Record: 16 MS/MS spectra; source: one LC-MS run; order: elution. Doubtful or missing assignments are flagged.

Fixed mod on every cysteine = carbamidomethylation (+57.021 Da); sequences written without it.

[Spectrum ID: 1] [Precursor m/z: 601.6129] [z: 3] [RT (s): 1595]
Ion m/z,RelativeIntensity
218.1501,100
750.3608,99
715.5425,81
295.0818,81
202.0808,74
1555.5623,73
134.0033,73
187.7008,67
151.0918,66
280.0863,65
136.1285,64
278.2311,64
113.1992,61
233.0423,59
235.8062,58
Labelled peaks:
218.15,y2 +AK
750.36,y13^2+
202.08,b2 +SN
Candidate peptides:
  SNTGDEEKDHIKDDAK isolated at M+1 - low, 60%

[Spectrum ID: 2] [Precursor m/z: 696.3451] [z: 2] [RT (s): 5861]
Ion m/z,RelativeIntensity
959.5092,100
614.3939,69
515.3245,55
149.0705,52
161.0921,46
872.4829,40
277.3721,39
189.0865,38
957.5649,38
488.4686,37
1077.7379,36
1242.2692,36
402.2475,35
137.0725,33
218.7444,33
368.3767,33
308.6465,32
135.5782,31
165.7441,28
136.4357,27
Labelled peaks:
402.25,y3 +NLR
515.32,y4 +I
614.39,y5 +V
872.48,y7 +EE
959.51,y8 +S
189.09,b2 +TS
161.09,a2
Candidate peptides:
  TSDQSEEVINLR isolated at M+1 - high, 99%

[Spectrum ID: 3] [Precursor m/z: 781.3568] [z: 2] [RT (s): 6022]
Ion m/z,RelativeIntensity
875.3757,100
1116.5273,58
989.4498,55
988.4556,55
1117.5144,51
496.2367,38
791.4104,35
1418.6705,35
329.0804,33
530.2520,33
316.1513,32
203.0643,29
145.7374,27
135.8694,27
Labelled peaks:
530.25,y4
875.38,y7 +SEE
988.46,y8 +I
1116.53,y10 +GA
203.06,b2 +SD
316.15,b3 +L
Candidate peptides:
  SDLEGAISEEPEER isolated at M+1 - fairly high, 90%

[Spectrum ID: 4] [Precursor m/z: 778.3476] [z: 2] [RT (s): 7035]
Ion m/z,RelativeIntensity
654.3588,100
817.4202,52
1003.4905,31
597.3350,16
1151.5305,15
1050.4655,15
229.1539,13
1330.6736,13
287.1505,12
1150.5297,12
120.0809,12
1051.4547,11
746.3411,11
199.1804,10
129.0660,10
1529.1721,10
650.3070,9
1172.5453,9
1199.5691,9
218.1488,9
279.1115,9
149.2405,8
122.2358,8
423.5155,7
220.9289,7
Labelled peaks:
229.15,y2 +PL
597.34,y5 +PDR
654.36,y6 +G
817.42,y7 +Y
1003.49,y8 +W
1150.53,y9 +M(+15.99)
746.34,p-CH4SO^2+
1151.53,y9 M+1
Candidate peptides:
  SSSGSM(+15.99)WYGPDRPL - fairly high, 90%

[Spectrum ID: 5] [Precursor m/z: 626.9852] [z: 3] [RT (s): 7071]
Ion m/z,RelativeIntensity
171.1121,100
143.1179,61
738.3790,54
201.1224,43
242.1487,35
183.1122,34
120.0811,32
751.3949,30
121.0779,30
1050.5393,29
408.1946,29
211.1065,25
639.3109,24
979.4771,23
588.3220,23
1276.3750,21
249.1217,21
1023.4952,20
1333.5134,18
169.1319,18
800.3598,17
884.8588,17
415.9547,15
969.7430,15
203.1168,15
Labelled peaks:
588.32,y4
1050.54,y8
171.11,b2 +VA
242.15,b3 +A
143.12,a2
Candidate peptides:
  VAAVTEQEAEVYHIYR isolated at M+1 - fairly high, 90%

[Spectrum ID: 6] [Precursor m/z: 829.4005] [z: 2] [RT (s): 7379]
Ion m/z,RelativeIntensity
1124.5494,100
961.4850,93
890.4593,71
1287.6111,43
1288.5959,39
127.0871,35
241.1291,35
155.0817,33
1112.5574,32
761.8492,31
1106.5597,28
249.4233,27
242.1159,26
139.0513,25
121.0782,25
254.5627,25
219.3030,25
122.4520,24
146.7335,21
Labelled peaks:
890.46,y8
961.49,y9 +A
1124.55,y10 +Y
1287.61,y11 +Y
155.08,b2 +GP
242.12,b3 +S
1106.56,y10-H2O
127.09,a2
Candidate peptides:
  GPSQYYATVDLGETR isolated at M+1 - fairly high, 90%

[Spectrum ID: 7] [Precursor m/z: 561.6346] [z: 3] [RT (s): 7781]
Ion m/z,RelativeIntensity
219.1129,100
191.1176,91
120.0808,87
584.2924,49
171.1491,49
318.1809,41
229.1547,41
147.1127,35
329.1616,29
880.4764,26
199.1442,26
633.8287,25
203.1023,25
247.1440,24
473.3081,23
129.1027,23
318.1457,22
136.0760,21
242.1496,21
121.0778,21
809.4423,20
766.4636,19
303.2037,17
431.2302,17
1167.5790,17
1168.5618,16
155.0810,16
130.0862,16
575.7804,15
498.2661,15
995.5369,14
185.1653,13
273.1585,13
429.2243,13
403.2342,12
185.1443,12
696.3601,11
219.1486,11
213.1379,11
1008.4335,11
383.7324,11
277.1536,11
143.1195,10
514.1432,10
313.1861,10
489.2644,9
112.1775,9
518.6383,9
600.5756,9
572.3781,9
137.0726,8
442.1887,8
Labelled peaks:
147.11,y1 +K
303.20,y3 +GV
473.31,y5 +GL
572.38,y6 +V
766.46,y8 +GH
383.73,y8^2+
995.54,y10 +NN(+0.98)
498.27,y10^2+
1167.58,y12 +GD
584.29,y12^2+
633.83,y13^2+ +V
219.11,b2 +AF
318.18,b3 +V
129.10,y1-H2O
130.09,y1-NH3
229.15,y2-NH3
575.78,y12-NH3^2+
191.12,a2
171.15,int VV-CO
199.14,int VV
219.15,int FV-CO
247.14,int FV
120.08,imm(F)
Candidate peptides:
  AFVVVGDNN(+0.98)GHVGLGVK - fairly high, 85%
  AFVVVGDN(+0.98)NGHVGLGVK - very low, 15%
The doubt is over which residue is modified.

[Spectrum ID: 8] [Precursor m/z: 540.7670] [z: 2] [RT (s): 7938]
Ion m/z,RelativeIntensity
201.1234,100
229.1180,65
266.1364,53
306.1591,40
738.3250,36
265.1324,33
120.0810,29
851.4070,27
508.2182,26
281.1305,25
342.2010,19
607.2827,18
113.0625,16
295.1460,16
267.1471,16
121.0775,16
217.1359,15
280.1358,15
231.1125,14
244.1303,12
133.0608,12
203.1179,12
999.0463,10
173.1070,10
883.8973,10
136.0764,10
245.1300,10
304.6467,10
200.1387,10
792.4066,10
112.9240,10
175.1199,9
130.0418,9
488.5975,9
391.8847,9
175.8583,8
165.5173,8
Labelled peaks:
175.12,y1 +R
306.16,y2 +M
508.22,y4 +SD
607.28,y5 +V
738.33,y6 +M
851.41,y7 +I
229.12,b2 +DI
342.20,b3 +I
201.12,a2
217.14,int IM-CO
245.13,int IM
Candidate peptides:
  DIIMVSDMR isolated at M+1 - high, 99%

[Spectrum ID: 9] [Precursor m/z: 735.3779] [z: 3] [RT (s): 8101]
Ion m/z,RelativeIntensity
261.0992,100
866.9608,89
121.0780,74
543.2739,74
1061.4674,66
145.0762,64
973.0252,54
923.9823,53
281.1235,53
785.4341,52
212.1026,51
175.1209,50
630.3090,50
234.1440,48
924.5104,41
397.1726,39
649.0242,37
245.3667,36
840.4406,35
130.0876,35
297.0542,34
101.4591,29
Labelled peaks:
234.14,y2 +SK
543.27,y5 +PPD
630.31,y6 +S
840.44,y8 +PI
785.43,y14^2+
866.96,y15^2+ +Y
923.98,y16^2+ +N
130.09,y1-NH3
397.17,int SPPD
Candidate peptides:
  DGSPNYVIRPYTPISPPDSK isolated at M+1 - fairly high, 90%

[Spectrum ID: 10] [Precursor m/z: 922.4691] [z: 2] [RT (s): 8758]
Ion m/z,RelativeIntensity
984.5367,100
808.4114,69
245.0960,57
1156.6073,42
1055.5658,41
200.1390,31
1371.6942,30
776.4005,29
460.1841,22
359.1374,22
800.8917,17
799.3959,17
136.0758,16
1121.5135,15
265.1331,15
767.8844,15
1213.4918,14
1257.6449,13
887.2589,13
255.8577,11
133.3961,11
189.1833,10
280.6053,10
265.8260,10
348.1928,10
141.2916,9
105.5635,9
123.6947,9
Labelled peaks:
984.54,y8
1055.57,y9 +A
1156.61,y10 +T
1257.64,y11 +T
1371.69,y12 +N
808.41,y14^2+ +PM(+15.99)
776.40,y14-CH4SO^2+
799.40,y14-H2O^2+
200.14,a2
359.14,int PM(+15.99)N
460.18,int PM(+15.99)NT
Candidate peptides:
  NLPM(+15.99)NTTAPELEEVLR isolated at M+1 - fairly high, 90%

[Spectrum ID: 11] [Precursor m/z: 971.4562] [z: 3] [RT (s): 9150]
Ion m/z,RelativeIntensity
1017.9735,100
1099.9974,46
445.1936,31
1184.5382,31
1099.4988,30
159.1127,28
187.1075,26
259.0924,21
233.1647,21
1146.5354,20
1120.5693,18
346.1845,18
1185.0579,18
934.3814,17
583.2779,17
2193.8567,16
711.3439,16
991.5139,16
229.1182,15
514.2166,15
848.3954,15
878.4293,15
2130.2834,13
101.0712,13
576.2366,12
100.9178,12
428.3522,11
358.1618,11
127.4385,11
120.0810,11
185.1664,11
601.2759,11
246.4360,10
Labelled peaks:
346.18,y3 +NGR
576.24,y5 +DD
934.38,y8 +KDD
1146.54,y10 +VI
1017.97,y18^2+
1099.50,y19^2+ +Y
1184.54,y21^2+ +GL
187.11,b2 +SV
445.19,b4 +EE
601.28,b6 +VG
583.28,b6-H2O
159.11,a2
229.12,int VE
259.09,int EE
358.16,int VEE
514.22,int PGTEE
120.08,imm(F)
1100.00,y19^2+ M+1
Candidate peptides:
  SVEEVGLYPGTEEEFVVIKDDDDNGR isolated at M+1 - fairly high, 85%

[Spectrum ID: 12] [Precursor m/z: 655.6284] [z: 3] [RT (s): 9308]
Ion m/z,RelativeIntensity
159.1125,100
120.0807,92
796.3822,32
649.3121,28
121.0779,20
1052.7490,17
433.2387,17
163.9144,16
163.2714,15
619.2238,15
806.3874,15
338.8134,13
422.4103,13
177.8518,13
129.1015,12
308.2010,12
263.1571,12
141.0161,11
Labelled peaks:
433.24,y5
649.31,y7 +SE
796.38,y8 +F
129.10,y1-H2O
159.11,a2
120.08,imm(F)
Candidate peptides:
  SVGGGDDAFNTFFSETGAGK isolated at M+1 - low, 60%

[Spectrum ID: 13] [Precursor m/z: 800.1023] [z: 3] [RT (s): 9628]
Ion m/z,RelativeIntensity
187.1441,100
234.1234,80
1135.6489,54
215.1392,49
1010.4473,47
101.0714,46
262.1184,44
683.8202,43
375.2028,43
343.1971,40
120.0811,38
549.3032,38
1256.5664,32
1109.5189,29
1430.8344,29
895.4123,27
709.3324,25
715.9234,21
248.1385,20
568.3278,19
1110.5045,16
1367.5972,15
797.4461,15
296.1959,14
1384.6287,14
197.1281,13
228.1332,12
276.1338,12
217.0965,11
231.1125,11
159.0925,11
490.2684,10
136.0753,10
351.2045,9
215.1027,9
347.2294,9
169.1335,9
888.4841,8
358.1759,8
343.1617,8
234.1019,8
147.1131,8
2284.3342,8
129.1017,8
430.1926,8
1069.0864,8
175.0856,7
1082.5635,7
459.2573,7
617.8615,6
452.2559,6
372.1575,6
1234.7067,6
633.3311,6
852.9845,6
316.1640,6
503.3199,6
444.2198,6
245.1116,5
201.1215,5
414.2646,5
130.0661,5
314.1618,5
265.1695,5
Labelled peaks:
147.11,y1 +K
347.23,y3 +VT
503.32,y5 +GV
1135.65,y11
568.33,y11^2+
1234.71,y12 +V
617.86,y12^2+
1430.83,y14 +PV
715.92,y14^2+
262.12,b2 +NF
375.20,b3 +L
129.10,y1-H2O
215.14,y4-NH3^2+
358.18,b3-NH3
444.22,b4-H2O
234.12,a2
296.20,int PVV
343.16,int DVQ
430.19,int SDVQ
459.26,int YPVV
101.07,imm(Q)
120.08,imm(F)
136.08,imm(Y)
Candidate peptides:
  NFLSDVQYPVVPGHEIVGVVTK isolated at M+1 - fairly high, 90%

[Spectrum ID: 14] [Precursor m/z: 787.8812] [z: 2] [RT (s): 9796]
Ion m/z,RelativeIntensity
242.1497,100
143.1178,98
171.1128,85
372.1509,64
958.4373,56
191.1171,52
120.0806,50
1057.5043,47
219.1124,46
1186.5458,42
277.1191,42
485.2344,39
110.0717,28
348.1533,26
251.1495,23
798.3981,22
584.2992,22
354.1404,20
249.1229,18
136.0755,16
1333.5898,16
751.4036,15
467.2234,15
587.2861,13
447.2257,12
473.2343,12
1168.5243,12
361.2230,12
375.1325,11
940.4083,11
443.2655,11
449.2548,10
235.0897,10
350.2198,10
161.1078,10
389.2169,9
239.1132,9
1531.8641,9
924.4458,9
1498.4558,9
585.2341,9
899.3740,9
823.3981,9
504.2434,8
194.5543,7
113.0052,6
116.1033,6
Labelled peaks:
235.09,y2 +TD
372.15,y3 +H
485.23,y4 +L
584.30,y5 +V
798.40,y7 +DV
958.44,y8 +C
1057.50,y9 +V
1186.55,y10 +E
1333.59,y11 +F
171.11,b2 +GI
242.15,b3 +A
389.22,b4 +F
354.14,y3-H2O
467.22,y4-H2O
940.41,y8-H2O
1168.52,y10-H2O
143.12,a2
361.22,a4
191.12,int AF-CO
219.11,int AF
239.11,int HT
249.12,int FE-CO
251.15,int LH
277.12,int FE
348.15,int AFE
350.22,int VLH
375.13,int VCD
447.23,int AFEV
110.07,imm(H)
120.08,imm(F)
Candidate peptides:
  GIAFEVCDVVLHTD - high, 99%

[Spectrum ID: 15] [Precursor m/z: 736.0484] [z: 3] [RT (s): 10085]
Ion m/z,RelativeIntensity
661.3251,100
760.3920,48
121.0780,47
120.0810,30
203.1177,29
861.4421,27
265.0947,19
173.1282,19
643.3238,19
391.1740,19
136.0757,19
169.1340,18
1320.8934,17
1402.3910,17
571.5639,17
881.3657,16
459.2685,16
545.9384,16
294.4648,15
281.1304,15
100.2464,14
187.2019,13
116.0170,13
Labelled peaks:
459.27,y4
661.33,y6 +SN(+0.98)
760.39,y7 +V
861.44,y8 +T
643.32,y6-H2O
136.08,imm(Y)
Candidate peptides:
  LTYTLDEIEGPLTVSN(+0.98)GNLR - low, 60%

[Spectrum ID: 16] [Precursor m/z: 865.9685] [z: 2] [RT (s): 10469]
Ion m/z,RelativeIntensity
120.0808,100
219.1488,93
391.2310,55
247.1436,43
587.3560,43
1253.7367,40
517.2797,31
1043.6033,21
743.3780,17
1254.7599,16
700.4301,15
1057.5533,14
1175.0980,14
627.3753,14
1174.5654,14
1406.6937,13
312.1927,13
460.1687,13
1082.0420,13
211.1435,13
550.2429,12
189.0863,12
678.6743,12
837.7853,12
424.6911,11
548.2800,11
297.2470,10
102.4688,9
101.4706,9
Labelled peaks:
391.23,y3 +PFK
587.36,y5 +PV
700.43,y6 +I
1043.60,y9 +TLE
1253.74,y11 +PL
627.38,y11^2+
189.09,b2 +ST
460.17,b5-H2O
211.14,int PL
120.08,imm(F)
Candidate peptides:
  STSSDPLTLEIPVPFK - fairly high, 90%

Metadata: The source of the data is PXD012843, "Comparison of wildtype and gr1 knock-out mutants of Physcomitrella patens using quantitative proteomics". Sample origin: Physcomitrium patens. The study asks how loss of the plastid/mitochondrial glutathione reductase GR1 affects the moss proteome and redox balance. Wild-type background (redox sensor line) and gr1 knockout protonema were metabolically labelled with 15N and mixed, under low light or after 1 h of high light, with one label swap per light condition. 15N metabolic labelling of protonema, mill homogenisation, SDS extraction, FASP tryptic digestion; nanoLC C18 50 cm gradient on Q Exactive Plus, positive mode, top-12 HCD data-dependent acquisition. Recorded for this sample: material: protonema; treatment: high light; time: 1 h; mixed genotypes: wild type background (plastid roGFP2 sensor line) and gr1 knockout. Enzyme: trypsin. The fragmentation method was HCD.